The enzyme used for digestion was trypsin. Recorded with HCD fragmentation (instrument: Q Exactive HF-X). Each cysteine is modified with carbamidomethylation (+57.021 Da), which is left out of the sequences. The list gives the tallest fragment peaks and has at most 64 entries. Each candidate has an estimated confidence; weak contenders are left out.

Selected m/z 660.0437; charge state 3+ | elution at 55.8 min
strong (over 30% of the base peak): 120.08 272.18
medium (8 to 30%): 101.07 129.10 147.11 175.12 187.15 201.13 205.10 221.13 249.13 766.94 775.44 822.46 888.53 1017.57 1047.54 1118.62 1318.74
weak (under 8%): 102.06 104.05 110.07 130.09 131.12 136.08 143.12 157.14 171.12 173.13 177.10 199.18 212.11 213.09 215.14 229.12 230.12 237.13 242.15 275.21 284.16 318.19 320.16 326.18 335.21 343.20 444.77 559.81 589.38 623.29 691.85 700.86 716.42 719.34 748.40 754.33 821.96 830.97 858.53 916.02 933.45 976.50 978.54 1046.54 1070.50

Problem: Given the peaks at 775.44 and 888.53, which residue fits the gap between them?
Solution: The gap is 113.09, which matches leucine or isoleucine (L/I), residue mass 113.08.

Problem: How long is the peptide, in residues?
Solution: It contains 18 residues.

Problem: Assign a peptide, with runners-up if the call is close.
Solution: FGLQTISLTELGENSLKK (0.99)

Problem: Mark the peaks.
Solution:
m/z 120.08: Imm-F
m/z 775.44: y7
m/z 205.10: b2
m/z 766.94: y14 2+
m/z 888.53: y8
m/z 1118.62: y10
m/z 147.11: y1
m/z 1318.74: y12
m/z 822.46: y15-NH3 2+
m/z 129.10: y1-H2O
m/z 187.15: int. TI-CO
m/z 1017.57: y9
m/z 101.07: Imm-Q
m/z 201.13: int. IS
m/z 830.97: y15 2+
m/z 215.14: int. TI
m/z 242.15: int. LQ
m/z 318.19: b3
m/z 916.02: y17 2+
m/z 716.42: y13 2+
m/z 102.06: Imm-E
m/z 177.10: a2
m/z 130.09: y1-NH3
m/z 559.81: y10 2+
m/z 212.11: int. QT-H2O
m/z 444.77: y8 2+
m/z 173.13: int. IS-CO
m/z 230.12: int. QT
m/z 143.12: int. GL-CO
m/z 275.21: y2
m/z 589.38: y5
m/z 171.12: int. GL
m/z 343.20: int. LQT

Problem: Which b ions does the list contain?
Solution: b2 and b3.